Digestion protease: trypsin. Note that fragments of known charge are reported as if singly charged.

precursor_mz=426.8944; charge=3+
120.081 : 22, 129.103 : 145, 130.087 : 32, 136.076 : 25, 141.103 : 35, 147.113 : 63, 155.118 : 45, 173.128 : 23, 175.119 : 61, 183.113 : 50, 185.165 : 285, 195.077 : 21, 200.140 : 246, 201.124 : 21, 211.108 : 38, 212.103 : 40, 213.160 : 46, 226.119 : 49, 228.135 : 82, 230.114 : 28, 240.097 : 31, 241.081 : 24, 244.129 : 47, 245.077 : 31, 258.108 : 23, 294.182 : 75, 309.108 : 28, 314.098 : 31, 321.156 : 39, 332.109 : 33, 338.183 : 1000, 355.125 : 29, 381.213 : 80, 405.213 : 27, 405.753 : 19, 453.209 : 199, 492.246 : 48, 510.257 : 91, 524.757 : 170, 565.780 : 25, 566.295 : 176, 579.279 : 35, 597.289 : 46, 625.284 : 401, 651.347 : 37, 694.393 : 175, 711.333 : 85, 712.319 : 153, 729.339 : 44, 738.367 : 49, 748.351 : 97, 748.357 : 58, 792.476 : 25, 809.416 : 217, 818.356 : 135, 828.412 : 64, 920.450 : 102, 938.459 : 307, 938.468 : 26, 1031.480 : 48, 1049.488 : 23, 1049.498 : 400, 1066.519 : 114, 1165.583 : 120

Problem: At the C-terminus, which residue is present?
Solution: Arginine, i.e. R.

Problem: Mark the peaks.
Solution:
* 136.076 = imm. Y
* 175.119 = y1
* 185.165 = a2
* 200.140 = VQ-CO internal
* 213.160 = b2
* 228.135 = VQ internal
* 230.114 = QE-CO internal
* 240.097 = QE-H2O internal
* 244.129 = DK internal
* 245.077 = ED internal
* 258.108 = QE internal
* 321.156 = y2-NH3
* 338.183 = y2
* 405.213 = y6^2+
* 453.209 = y3
* 524.757 = y8-H2O^2+
* 566.295 = y4
* 694.393 = y5
* 809.416 = y6
* 920.450 = y7-H2O
* 938.459 = y7
* 1049.488 = y8-NH3
* 1066.519 = y8
* 1165.583 = y9

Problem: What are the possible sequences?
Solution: IVQEDKIDYR
Conf.: secure